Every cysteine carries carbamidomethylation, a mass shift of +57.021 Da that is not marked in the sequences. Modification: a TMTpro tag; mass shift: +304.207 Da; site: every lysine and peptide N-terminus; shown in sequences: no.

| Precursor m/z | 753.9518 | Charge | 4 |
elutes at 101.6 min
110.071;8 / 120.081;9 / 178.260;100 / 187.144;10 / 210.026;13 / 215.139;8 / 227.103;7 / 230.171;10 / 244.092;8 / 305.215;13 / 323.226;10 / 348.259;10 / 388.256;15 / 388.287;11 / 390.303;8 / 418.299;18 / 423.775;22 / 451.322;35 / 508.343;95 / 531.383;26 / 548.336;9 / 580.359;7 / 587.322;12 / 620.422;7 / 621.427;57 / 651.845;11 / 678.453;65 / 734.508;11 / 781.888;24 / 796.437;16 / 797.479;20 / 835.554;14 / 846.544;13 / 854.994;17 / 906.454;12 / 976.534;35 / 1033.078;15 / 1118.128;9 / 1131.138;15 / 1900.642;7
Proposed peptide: IIFPAAEDKDQDLITIIGK
Confidence in the match: firm, 99%
Also possible: none close
Mods: only the fixed ones
Theoretical neutral mass: 3011.7729 Da
Intensity explained: 62%
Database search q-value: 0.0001
Source protein: Vigilin (Hdlbp, Q8VDJ3)
Residues: 761-779
Organism: Mus musculus
Residues whose order the peaks leave open: P4-A5, A6-K9, Q11-D12
Fragment ions: 120.081 is Imm-F; 187.144 is IT-CO internal; 215.139 is IT internal; 244.092 is DQ internal; 305.215 is cleaved tag; 390.303 is a1+; 418.299 is b1+; 451.322 is y1+; 508.343 is y2+; 531.383 is b2+; 548.336 is DK internal; 621.427 is y3+; 678.453 is b3+; 734.508 is y4+; 797.479 is b9++; 835.554 is y5+; 846.544 is b5+; 854.994 is b10++; 976.534 is b12++; 1033.078 is b13++; 1131.138 is b15-H2O++

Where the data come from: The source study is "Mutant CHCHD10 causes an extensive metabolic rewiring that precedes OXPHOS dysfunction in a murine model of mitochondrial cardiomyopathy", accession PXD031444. Organism: Mus musculus. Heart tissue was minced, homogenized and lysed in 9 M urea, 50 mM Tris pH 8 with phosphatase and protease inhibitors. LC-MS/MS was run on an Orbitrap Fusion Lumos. Recorded for this sample: material: heart. The sample was digested using trypsin. The fragmentation method was HCD, and the measurements were made on Orbitrap Fusion Lumos.